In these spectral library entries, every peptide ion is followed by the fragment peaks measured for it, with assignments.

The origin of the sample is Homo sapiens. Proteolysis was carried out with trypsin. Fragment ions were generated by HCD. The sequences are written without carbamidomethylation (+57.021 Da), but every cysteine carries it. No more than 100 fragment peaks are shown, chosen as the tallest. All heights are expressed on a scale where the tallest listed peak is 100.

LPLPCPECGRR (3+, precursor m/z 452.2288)
<pre>
- 1031.45	3 y8+
- 1014.42	2 y8-NH3+
- 934.39	1 y7+
- 917.38	2 y7-NH3+
- 875.35	4
- 857.34	5
- 790.43	1
- 774.37	16 y6+
- 759.33	1
- 757.34	15 y6-NH3+
- 732.35	2
- 714.33	2
- 683.35	2
- 634.34	1
- 633.30	1
- 621.30	11 y10++
- 618.27	2
- 600.25	5 internal PECGR
- 572.77	15 y9++
- 548.27	4 y4+
- 531.25	3
- 516.23	100 y8++
- 508.71	1
- 507.72	10 y8-NH3++
- 507.23	2 y8-H2O++
- 495.72	1
- 470.72	3
- 467.70	17 y7++
- 459.69	1
- 388.24	2 y3+
- 387.69	20 y6++
- 387.13	1
- 379.17	1 y6-NH3++
- 371.17	1 internal LPC
- 344.49	9 y8+++
- 324.23	1 b3+
- 274.64	2 y4++
- 258.09	32 internal PC
- 230.10	26 internal PC-CO
- 227.10	1
- 212.02	1
- 211.14	42 b2+
- 210.03	3
- 201.12	1
- 183.15	93 a2+
- 175.12	27 y1+
- 171.11	2
- 167.08	2
- 157.11	1 y1-H2O+
- 147.11	2
- 136.08	1
- 133.04	4 immonium C(cam)
- 130.09	1
- 129.10	1
- 126.05	1
- 120.08	2
- 115.09	12
- 112.09	3 immonium R-NH3
- 110.07	1
</pre>
Estimated probability: 0.99

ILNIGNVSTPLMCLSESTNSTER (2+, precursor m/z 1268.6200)
<pre>
- 2113.01	5
- 2083.89	6
- 2082.91	7 y19+
- 1814.78	14
- 1812.82	49 y16+
- 1726.75	7
- 1725.78	25 y15+
- 1626.70	21
- 1624.74	100 y14+
- 1414.57	20 y12+
- 1407.38	5
- 1367.71	38
- 1284.55	9 y11+ isotope
- 1283.55	9 y11+
- 1057.03	5
- 1010.44	8 y9+
- 942.52	5
- 923.41	6 y8+
- 895.49	7 b9-NH3+
- 894.50	5 b9-H2O+
- 891.42	5
- 794.36	13 y7+
- 745.36	6
- 724.43	17 b7+
- 707.41	8 b7-NH3+
- 687.36	7
- 652.31	7
- 630.81	4
- 629.31	18
- 629.21	5
- 588.29	7
- 579.28	5
- 566.34	21
- 558.32	5
- 521.71	5
- 498.26	8
- 470.27	4
- 454.31	5 b4+
- 441.21	5
- 439.25	4
- 426.30	12
- 341.22	35 b3+
- 329.95	4
- 315.16	4
- 259.14	4
- 256.17	4
- 228.14	12 internal LN
- 227.17	14 b2+
- 204.09	4
- 201.12	7 internal LS
- 200.14	6 internal LN-CO
- 199.18	5 a2+
- 192.46	4
- 176.60	4
- 175.12	6 y1+
- 143.12	4
- 138.90	4
- 120.26	3
- 115.17	3
</pre>
Estimated probability: 0.99

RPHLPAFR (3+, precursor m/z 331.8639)
<pre>
- 603.37	3
- 548.28	17
- 504.31	13 b4+
- 490.28	100 y4+
- 476.31	12 a4+
- 473.25	5 y4-NH3+
- 472.27	2 y4-H2O+
- 451.23	14
- 402.25	1
- 393.23	20 y3+
- 391.22	57 b3+
- 374.19	8 b3-NH3+
- 373.21	24 b3-H2O+
- 356.18	4
- 322.19	8 y2+
- 316.17	2 internal PAF
- 313.20	7
- 305.16	3 y2-NH3+
- 304.16	2
- 274.65	6
- 262.15	2
- 255.00	2
- 254.16	26 b2+
- 253.18	1
- 252.66	2 b4++
- 251.15	10 internal HL
- 245.64	8 y4++
- 237.14	2 b2-NH3+
- 233.17	1
- 223.16	10 internal HL-CO
- 217.13	2
- 211.14	2 internal LP
- 207.10	8
- 195.11	5
- 194.13	2
- 190.10	2
- 183.15	3 internal LP-CO
- 180.09	7
- 178.13	1
- 176.99	5
- 175.12	12 y1+
- 174.12	2
- 169.10	5 internal PA
- 168.11	2
- 158.09	2 y1-NH3+
- 149.02	2
- 141.10	3 internal PA-CO
- 120.08	2 immonium F
- 110.07	4 immonium H
</pre>
Estimated probability: 0.99

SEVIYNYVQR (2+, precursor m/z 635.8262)
<pre>
- 1267.08	2
- 1217.05	2
- 1054.57	18 y8+
- 955.50	48 y7+
- 842.42	100 y6+
- 825.38	3
- 765.43	7
- 679.35	39 y5+
- 607.35	3
- 592.30	2 b5+
- 590.33	2
- 585.32	2
- 565.31	14 y4+
- 564.31	5 a5+
- 522.27	8
- 466.96	2
- 451.23	2
- 429.24	10 b4+
- 402.25	12 y3+
- 401.24	9 a4+
- 376.22	2 internal VIY
- 359.56	2
- 338.15	2
- 329.09	10
- 316.15	76 b3+
- 310.18	2
- 304.18	2
- 303.18	8 y2+
- 298.14	2 b3-H2O+
- 288.16	2 a3+
- 279.05	3
- 278.11	1
- 277.16	1
- 271.13	3
- 267.11	1
- 249.21	1
- 249.16	2
- 232.43	1
- 231.10	2
- 217.08	92 b2+
- 213.16	7 internal VI
- 207.02	2
- 203.10	2
- 199.07	1 b2-H2O+
- 189.09	22 a2+
- 185.17	15 internal VI-CO
- 178.48	1
- 175.12	11 y1+
- 171.08	6
- 154.05	3
- 136.08	6 immonium Y
- 129.10	2
- 126.06	2
- 120.08	1
</pre>
Estimated probability: 0.99

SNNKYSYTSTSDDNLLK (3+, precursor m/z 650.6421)
<pre>
- 1094.55	2
- 1093.53	6 y10+
- 1057.52	4
- 994.49	6
- 992.49	29 y9+
- 974.47	3 y9-H2O+
- 958.44	7 b8+
- 956.47	7
- 939.44	16
- 923.40	5
- 922.42	5
- 905.46	31 y8+
- 857.38	21 b7+
- 847.36	3
- 840.36	6 b7-NH3+
- 839.37	7 b7-H2O+
- 829.37	6
- 812.36	5
- 804.41	67 y7+
- 786.40	5 y7-H2O+
- 760.33	6
- 725.32	3
- 717.38	35 y6+
- 697.28	9
- 694.32	24 b6+
- 676.30	12 b6-H2O+
- 674.36	6
- 660.27	3
- 659.28	10
- 658.31	5
- 656.30	7
- 642.26	5
- 641.28	6
- 614.27	3
- 611.24	3
- 608.28	7
- 607.29	11 b5+
- 602.35	25 y5+
- 590.26	8 b5-NH3+
- 589.27	10 b5-H2O+
- 572.26	5
- 545.22	7
- 528.19	3
- 497.20	5
- 496.22	5
- 487.32	21 y4+
- 479.72	4 b8++
- 478.74	7
- 470.30	3 y4-NH3+
- 458.19	8
- 457.21	5
- 456.72	4
- 444.22	12 b4+
- 430.19	3
- 427.19	6 b4-NH3+
- 415.20	7
- 410.17	11
- 409.18	3
- 406.68	5
- 403.16	5
- 373.28	5 y3+
- 359.03	3
- 345.11	6 internal DDN
- 343.16	6 internal DNL
- 341.15	2
- 340.16	2
- 334.14	8
- 323.14	10
- 316.12	4 b3+
- 299.10	5 b3-NH3+
- 265.12	3 internal YT
- 260.20	19 y2+
- 251.10	9 internal YS
- 247.11	6 internal YT-H2O
- 243.15	7 internal NK
- 237.12	5 internal YT-CO
- 233.09	3 internal YS-H2O
- 230.08	7 internal DN
- 226.12	10
- 223.11	21 internal YS-CO
- 209.09	5
- 202.08	25 b2+
- 192.10	5
- 189.09	11 internal TS
- 185.06	9 b2-NH3+
- 178.09	3
- 171.08	18 internal TS-H2O
- 167.05	4
- 161.09	10 internal TS-CO
- 157.06	8
- 153.07	3
- 147.11	22 y1+
- 143.08	11
- 136.08	100 immonium Y
- 130.09	18 y1-NH3+
- 129.10	19 y1-H2O+
- 125.07	5
- 119.05	8
- 116.07	6
- 115.05	5
</pre>
Estimated probability: 0.99